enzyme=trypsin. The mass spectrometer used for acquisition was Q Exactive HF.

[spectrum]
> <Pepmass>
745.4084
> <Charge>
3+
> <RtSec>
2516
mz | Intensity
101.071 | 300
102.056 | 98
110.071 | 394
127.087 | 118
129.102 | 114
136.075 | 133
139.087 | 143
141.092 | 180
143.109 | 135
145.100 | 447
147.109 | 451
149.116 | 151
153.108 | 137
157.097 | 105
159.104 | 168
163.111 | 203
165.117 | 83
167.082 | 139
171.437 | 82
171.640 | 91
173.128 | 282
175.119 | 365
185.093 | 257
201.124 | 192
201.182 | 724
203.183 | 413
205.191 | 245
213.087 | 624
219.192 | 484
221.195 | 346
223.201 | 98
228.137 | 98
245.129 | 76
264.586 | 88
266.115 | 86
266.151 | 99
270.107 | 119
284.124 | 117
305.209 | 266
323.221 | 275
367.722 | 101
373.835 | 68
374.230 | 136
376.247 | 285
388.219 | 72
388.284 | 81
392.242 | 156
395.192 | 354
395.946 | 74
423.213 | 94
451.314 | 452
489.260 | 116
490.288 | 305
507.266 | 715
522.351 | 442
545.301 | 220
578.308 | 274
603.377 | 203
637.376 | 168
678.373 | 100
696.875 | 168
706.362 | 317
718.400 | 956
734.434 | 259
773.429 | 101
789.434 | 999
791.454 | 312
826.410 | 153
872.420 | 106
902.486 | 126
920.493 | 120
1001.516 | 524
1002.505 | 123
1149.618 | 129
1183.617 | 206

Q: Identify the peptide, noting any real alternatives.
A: (itraq8)-ANLDAPDISIEGPDAK(itraq8)
Estimated probability: 0.99

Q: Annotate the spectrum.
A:
- 102.056: E immonium
- 270.107: int GPD
- 284.124: int DAP
- 305.209: tag ion
- 367.722: y4++
- 376.247: b1
- 451.314: y1
- 490.288: b2
- 522.351: y2
- 603.377: b3
- 637.376: y3
- 718.400: b4
- 734.434: y4
- 789.434: b5
- 791.454: y5
- 902.486: y6-H2O
- 920.493: y6
- 1001.516: b7
- 1183.617: b9-H2O

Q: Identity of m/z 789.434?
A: The peak at m/z 789.434 belongs to b5, i.e. the first 5 residues (ANLDA), charge 1+.

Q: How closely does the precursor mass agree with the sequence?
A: m/z calculated: 745.4090. Resulting error: -0.8 ppm.